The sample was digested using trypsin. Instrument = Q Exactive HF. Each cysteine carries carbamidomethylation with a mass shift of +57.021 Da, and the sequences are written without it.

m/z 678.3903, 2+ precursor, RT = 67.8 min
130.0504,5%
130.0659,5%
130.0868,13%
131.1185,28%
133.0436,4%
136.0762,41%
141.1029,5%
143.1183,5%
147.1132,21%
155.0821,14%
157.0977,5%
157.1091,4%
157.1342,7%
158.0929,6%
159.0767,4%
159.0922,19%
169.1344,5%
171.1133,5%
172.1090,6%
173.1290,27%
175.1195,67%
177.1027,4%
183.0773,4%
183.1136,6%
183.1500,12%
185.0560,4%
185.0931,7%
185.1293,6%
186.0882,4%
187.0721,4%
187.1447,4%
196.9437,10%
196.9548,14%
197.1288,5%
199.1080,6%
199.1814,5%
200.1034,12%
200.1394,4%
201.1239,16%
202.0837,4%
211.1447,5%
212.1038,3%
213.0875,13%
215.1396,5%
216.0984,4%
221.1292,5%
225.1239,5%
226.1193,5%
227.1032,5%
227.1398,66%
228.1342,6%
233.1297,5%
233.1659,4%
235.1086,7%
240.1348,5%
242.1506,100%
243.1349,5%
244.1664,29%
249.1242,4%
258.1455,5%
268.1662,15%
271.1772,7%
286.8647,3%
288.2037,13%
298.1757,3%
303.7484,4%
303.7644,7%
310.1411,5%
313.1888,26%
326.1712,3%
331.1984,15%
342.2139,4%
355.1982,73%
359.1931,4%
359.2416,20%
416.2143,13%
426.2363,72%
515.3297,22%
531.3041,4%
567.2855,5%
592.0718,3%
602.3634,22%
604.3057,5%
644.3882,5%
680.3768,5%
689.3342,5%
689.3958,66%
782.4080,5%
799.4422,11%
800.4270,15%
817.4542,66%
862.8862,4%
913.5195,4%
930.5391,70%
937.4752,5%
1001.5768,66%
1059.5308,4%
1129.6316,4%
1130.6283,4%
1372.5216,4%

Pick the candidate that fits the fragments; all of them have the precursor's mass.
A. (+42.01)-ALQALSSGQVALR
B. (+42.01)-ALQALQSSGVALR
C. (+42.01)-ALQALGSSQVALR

B. Matched b and y ions: 10 for A, 13 for B and 10 for C.

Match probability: 99%
Peak identities: 143.1183 = internal VA-CO; 157.0977 = internal GV; 157.1091 = y1-H2O; 157.1342 = internal AL-CO; 158.0929 = y1-NH3; 171.1133 = internal VA; 172.1090 = internal QA-CO; 175.1195 = y1; 185.1293 = internal AL; 200.1034 = internal QA; 216.0984 = internal QS; 227.1398 = b2; 228.1342 = internal GVA; 242.1506 = internal LQ; 271.1772 = y2-NH3; 288.2037 = y2; 313.1888 = internal LQA; 342.2139 = y3-NH3; 355.1982 = b3; 359.2416 = y3; 416.2143 = internal LQSS; 426.2363 = b4; 515.3297 = y5; 602.3634 = y6; 689.3958 = y7; 799.4422 = y8-H2O; 800.4270 = y8-NH3; 817.4542 = y8; 913.5195 = y9-NH3; 930.5391 = y9; 1001.5768 = y10; 1129.6316 = y11; 1130.6283 = y11 13C